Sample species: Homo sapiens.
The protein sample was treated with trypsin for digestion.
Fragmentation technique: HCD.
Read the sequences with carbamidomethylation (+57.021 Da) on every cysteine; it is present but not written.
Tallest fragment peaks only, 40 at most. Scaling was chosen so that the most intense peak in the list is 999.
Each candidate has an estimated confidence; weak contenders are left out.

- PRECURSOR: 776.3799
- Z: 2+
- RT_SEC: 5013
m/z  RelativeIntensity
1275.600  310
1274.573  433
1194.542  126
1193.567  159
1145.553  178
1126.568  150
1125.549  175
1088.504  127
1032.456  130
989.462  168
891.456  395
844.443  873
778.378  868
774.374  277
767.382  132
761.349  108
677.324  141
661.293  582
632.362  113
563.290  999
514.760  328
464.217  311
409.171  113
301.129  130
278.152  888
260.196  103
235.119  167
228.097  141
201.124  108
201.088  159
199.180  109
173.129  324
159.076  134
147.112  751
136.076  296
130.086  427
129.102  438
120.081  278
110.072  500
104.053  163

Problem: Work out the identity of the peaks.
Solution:
* 147.112 = y_1+ +K
* 278.152 = y_2+ +M
* 464.217 = y_4+ +GE
* 563.290 = y_5+ +V
* 677.324 = y_6+ +N
* 778.378 = y_7+ +T
* 891.456 = y_8+ +I
* 514.760 = y_9++ +H
* 661.293 = b_6+
* 774.374 = b_7+ +I
* 989.462 = b_9+ +TN
* 1145.553 = b_11+ +VG
* 129.102 = y_1-H2O+
* 130.086 = y_1-NH3+
* 761.349 = y_7-NH3+
* 409.171 = b_4-H2O+
* 173.129 = IS-CO internal
* 201.124 = IS internal
* 235.119 = PH internal
* 104.053 = imm M
* 110.072 = imm H

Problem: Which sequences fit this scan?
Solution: [-17.0265]-QDISPHITNVGEMK 99%

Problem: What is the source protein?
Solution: Mitochondrial nicotinamide adenine dinucleotide transporter SLC25A51 (SLC25A51, Q9H1U9), residues 19 to 32 (not unique: other genes encoding it, 1).

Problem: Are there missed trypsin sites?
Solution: None present.

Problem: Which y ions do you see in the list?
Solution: y1, y2, y4, y5, y6, y7, y8 and y9.

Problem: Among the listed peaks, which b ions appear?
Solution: b6, b7, b9 and b11.